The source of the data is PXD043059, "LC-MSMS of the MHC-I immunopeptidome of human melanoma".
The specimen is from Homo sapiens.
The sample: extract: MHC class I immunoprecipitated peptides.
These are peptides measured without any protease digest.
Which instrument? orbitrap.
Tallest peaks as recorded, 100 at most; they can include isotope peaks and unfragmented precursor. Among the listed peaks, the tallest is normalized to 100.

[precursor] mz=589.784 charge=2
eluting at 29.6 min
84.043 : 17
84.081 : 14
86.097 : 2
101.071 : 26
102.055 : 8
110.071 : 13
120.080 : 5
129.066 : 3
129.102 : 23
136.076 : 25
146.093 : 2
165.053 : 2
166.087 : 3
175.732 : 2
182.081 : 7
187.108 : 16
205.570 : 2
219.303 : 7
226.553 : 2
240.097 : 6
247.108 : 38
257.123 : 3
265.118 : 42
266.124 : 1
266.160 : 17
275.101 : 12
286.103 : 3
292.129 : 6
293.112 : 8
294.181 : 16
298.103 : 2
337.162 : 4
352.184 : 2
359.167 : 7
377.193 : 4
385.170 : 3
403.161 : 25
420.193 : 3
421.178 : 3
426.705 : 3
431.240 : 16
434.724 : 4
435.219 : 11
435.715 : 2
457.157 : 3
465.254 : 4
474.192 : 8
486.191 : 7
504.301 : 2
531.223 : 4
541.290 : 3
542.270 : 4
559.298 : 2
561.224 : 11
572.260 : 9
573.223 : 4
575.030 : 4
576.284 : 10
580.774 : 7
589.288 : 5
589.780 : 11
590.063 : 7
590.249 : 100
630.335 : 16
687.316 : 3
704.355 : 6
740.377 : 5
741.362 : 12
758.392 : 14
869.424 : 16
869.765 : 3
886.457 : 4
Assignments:
265.12 → a2+
101.07 → imm. Q
136.08 → imm. Y
403.16 → b3-H2O+
266.16 → internal HK
84.04 → imm. E-H2O
630.34 → y5+
869.42 → y7-NH3+
431.24 → y3+
294.18 → y2+
84.08 → imm. K-NH3
758.39 → y6+
110.07 → imm. H
275.10 → b2-H2O+
741.36 → y6-NH3+
435.22 → y7-NH3++
589.78 → precursor++
102.06 → a1+
293.11 → b2+
580.77 → precursor-H2O++
292.13 → internal YQ
120.08 → imm. F
337.16 → internal AQH
886.46 → y7+
465.25 → internal AQHK
542.27 → y4-NH3+
531.22 → b4-H2O+
166.09 → y1+
257.12 → internal QQ
541.29 → y4-H2O+
559.30 → y4+
266.12 → internal QH
Interpretation: EYQQAQHKF, probability 99%
Chemical formula: C53H75N15O16
Monoisotopic mass: 1177.5516 Da
Matched intensity: 52%
Backbone bonds with an ion: 7 of 8
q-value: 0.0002
Taxon: Homo sapiens
Neutral mass: 1177.553 Da